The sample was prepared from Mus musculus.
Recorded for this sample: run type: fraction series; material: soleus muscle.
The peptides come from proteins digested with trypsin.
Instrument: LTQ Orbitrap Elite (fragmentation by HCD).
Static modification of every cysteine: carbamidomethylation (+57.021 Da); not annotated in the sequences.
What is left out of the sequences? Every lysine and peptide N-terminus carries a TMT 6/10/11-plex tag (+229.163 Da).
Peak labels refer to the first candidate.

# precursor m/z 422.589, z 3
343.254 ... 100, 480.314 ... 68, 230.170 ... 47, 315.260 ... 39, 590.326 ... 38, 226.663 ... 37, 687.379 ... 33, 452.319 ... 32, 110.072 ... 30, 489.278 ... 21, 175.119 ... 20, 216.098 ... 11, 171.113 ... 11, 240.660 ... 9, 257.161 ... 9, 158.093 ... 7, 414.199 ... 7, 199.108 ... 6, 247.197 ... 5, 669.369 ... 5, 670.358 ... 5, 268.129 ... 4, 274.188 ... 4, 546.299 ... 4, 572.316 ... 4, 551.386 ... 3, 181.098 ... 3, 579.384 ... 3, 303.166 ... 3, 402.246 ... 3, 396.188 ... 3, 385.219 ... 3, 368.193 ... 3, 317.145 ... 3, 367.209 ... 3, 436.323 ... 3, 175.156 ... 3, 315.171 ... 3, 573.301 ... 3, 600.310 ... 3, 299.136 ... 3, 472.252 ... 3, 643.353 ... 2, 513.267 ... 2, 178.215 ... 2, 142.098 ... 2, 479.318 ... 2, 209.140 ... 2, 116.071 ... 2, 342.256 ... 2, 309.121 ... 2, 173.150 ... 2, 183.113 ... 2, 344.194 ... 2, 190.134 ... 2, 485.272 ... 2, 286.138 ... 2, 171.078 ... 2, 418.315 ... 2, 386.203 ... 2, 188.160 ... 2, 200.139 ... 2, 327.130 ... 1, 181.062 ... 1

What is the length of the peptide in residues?
Number of residues: 9.

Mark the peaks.
* 175.119 = y1 +R
* 274.188 = y2 +V
* 402.246 = y3 +Q
* 489.278 = y4 +S
* 590.326 = y5 +T
* 687.379 = y6 +P
* 344.194 = y6^2
* 343.254 = b1 +L
* 480.314 = b2 +H
* 240.660 = b2^2
* 579.384 = b3 +V
* 158.093 = y1-NH3
* 257.161 = y2-NH3
* 385.219 = y3-NH3
* 472.252 = y4-NH3
* 572.316 = y5-H2O
* 573.301 = y5-NH3
* 669.369 = y6-H2O
* 670.358 = y6-NH3
* 315.260 = a1
* 452.319 = a2
* 551.386 = a3
* 171.113 = int(PT-CO)
* 181.098 = int(PT-H2O)
* 199.108 = int(PT)
* 216.098 = int(SQ)
* 268.129 = int(PTS-H2O)
* 286.138 = int(PTS)
* 299.136 = int(TSQ-H2O)
* 317.145 = int(TSQ)
* 414.199 = int(PTSQ)
* 513.267 = int(PTSQV)
* 110.072 = imm H
* 230.170 = tag ion

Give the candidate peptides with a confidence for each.
  LHVPTSQVR | 99%

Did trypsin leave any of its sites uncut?
No missed cleavages.

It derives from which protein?
Myotilin (Myot, Q9JIF9), residues 218 to 226.